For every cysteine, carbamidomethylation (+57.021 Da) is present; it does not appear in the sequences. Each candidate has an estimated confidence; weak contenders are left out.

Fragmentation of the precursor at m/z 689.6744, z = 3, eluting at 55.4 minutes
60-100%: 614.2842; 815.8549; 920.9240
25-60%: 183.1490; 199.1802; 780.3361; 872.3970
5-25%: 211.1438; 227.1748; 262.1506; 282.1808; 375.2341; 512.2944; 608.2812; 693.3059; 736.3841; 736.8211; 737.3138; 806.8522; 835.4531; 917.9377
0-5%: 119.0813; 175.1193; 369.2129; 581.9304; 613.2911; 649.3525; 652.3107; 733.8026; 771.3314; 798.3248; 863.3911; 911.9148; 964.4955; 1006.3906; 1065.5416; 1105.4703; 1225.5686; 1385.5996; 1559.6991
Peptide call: ILPIASSCCTEVSHHISR, probability 0.99
Elemental formula: C86H143N27O28S2
Error: -1.1 ppm
Matched intensity: 94%
Observed mass: 2066.001 Da
Stretches of unproven order: none
Peak labels: 175.1193 is y1, 183.1490 is internal LP-CO, 199.1802 is a2, 211.1438 is internal LP, 227.1748 is b2, 262.1506 is y2, 282.1808 is internal PIA, 369.2129 is internal PIAS, 375.2341 is y3, 512.2944 is y4, 581.9304 is y15 3+, 613.2911 is y10 2+, 614.2842 is y16 3+, 649.3525 is y5, 693.3059 is y11 2+, 736.3841 is y6, 736.8211 is y12 2+, 771.3314 is y13-H2O 2+, 780.3361 is y13 2+, 806.8522 is y14-H2O 2+, 815.8549 is y14 2+, 835.4531 is y7, 863.3911 is y15-H2O 2+, 872.3970 is y15 2+, 911.9148 is y16-H2O 2+, 920.9240 is y16 2+, 964.4955 is y8, 1065.5416 is y9, 1225.5686 is y10, 1385.5996 is y11

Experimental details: Biological source: Homo sapiens. Fragment ions were generated by HCD.